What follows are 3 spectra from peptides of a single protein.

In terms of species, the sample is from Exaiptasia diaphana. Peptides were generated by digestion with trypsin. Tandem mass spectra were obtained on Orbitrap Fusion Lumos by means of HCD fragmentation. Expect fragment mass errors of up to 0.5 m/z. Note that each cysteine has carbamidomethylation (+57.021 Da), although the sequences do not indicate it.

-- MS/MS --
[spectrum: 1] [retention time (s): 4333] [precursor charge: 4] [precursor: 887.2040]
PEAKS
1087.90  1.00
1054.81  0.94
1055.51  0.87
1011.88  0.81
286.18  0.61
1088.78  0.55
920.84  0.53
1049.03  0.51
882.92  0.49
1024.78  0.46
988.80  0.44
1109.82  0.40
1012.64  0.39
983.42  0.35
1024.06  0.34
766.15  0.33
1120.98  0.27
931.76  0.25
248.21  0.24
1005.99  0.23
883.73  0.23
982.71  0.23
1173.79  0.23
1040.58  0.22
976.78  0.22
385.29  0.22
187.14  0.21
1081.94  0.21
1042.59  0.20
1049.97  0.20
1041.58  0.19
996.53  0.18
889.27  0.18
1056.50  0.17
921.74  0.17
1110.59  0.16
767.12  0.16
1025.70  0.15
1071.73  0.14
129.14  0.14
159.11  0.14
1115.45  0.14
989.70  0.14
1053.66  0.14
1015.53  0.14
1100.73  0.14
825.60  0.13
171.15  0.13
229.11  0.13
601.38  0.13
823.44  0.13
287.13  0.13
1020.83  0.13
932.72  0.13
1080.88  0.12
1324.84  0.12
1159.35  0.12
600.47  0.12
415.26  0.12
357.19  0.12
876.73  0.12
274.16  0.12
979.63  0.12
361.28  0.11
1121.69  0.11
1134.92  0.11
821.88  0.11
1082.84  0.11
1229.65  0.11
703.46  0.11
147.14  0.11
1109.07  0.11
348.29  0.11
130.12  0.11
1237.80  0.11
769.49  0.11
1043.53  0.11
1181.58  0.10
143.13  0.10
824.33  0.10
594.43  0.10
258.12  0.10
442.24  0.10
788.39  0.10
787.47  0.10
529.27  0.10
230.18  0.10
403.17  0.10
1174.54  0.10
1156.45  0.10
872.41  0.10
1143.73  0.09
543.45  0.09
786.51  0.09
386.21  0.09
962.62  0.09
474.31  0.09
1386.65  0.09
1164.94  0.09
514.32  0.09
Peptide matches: {"ADVVESWIGDKEGIANSEDIGRDLSSVQTLITK": "99%"}
Peak identities:
1087.90: y30+++
1054.81: y29+++
1011.88: y28+++
286.18: b3
920.84: y26+++
988.80: y18++
1024.06: y19++
766.15: y14++
931.76: y17++
248.21: y2
1173.79: y22++
976.78: y9 or y27-H2O+++
385.29: b4
187.14: b2
1071.73: y10-H2O or y20-H2O++
129.14: y1-H2O
601.38: b6
1080.88: y20++
361.28: y3
703.46: y6
147.14: y1
1109.07: y21++
1237.80: y23++
769.49: b7-H2O
787.47: b7
474.31: y4
1386.65: b13
514.32: b5

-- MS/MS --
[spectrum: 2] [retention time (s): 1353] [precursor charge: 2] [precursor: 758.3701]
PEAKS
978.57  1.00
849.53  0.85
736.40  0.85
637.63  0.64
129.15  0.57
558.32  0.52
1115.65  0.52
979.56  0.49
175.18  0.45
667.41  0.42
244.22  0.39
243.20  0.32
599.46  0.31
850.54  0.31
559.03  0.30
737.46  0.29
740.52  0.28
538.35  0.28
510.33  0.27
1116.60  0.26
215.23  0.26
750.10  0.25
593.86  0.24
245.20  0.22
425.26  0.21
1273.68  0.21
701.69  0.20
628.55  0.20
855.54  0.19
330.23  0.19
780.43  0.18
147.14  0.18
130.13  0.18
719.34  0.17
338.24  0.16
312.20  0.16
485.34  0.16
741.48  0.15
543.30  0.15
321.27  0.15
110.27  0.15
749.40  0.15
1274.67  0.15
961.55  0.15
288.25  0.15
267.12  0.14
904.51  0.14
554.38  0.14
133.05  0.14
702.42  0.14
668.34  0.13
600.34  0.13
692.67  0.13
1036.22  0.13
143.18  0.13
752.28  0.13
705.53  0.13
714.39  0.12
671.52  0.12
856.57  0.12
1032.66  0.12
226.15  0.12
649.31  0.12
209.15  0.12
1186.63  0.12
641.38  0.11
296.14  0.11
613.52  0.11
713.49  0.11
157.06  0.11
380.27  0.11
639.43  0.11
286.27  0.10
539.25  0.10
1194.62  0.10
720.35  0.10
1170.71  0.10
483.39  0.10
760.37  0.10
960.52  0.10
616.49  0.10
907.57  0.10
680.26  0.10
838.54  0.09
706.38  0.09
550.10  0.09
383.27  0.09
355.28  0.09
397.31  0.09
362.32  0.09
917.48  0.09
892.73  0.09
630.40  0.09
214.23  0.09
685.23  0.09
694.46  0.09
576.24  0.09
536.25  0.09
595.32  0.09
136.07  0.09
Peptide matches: {"LESAHEIHNFYR": "99%"}
Peak identities:
978.57: y7
849.53: y6
736.40: y5
637.63: y10++
558.32: y8++
1115.65: y8
979.56: y7 isotope
175.18: y1
667.41: b6
243.20: b2
599.46: y4
850.54: y6 isotope
737.46: y5 isotope
538.35: b5
510.33: a5
1116.60: y8 isotope
215.23: a2
593.86: y9++
425.26: y6++
1273.68: y10
330.23: b3
780.43: b7
338.24: y2
312.20: b3-H2O
485.34: y3
321.27: y2-NH3
110.27: Imm-H
749.40: precursor-H2O++
1274.67: y10 isotope
961.55: y7-NH3
668.34: b6 isotope
600.34: y4 isotope
1186.63: y9
539.25: b5 isotope
960.52: y7-H2O
383.27: b4-H2O
917.48: b8
136.07: Imm-Y

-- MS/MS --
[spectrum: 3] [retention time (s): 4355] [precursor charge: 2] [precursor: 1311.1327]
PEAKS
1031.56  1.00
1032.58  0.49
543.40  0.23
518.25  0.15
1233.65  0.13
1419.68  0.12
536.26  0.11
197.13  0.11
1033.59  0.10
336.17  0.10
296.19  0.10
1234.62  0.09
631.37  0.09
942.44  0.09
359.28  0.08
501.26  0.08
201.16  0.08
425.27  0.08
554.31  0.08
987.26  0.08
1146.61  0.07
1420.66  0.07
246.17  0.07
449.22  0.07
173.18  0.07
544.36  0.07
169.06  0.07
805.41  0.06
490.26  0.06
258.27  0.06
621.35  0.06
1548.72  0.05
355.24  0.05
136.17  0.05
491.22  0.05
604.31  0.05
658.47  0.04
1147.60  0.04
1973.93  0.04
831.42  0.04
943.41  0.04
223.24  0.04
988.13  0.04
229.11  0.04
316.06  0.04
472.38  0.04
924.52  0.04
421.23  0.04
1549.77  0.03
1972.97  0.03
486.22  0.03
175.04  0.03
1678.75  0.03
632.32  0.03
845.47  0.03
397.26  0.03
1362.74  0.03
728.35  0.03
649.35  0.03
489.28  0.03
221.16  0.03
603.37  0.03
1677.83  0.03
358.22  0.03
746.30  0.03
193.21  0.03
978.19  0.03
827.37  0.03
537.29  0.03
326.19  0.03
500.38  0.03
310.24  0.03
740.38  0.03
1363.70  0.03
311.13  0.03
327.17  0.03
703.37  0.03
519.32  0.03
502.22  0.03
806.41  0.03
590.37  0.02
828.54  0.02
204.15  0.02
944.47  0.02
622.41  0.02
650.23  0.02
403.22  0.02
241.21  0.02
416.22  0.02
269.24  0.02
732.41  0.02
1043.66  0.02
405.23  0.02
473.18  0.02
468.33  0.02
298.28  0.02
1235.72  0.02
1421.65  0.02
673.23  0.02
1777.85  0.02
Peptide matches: {"SLGYDLPVVEEGESDPEFDAIIAR": "99%"}
Peak identities:
1031.56: y9
1032.58: y9 isotope
543.40: y5
518.25: b5-H2O
1233.65: y11
1419.68: y13
536.26: b5
1234.62: y11 isotope
631.37: b6-H2O
359.28: y3
201.16: b2
1146.61: y10
1420.66: y13 isotope
246.17: y2
173.18: a2
544.36: y5 isotope
805.41: y7
258.27: b3
621.35: a6
1548.72: y14
136.17: Imm-Y
658.47: y6
1147.60: y10 isotope
1973.93: y18 isotope
229.11: y2-NH3
472.38: y4
421.23: b4
1549.77: y14 isotope
1972.97: y18
175.04: y1
1678.75: y15 isotope
845.47: b8
1362.74: y12
728.35: b7-H2O
649.35: b6
1677.83: y15
746.30: b7
827.37: b8-H2O
537.29: b5 isotope
1363.70: y12 isotope
519.32: b5-H2O isotope
806.41: y7 isotope
403.22: b4-H2O
1043.66: y19++

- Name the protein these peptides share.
  Spectrin alpha chain (A0A913XIN2).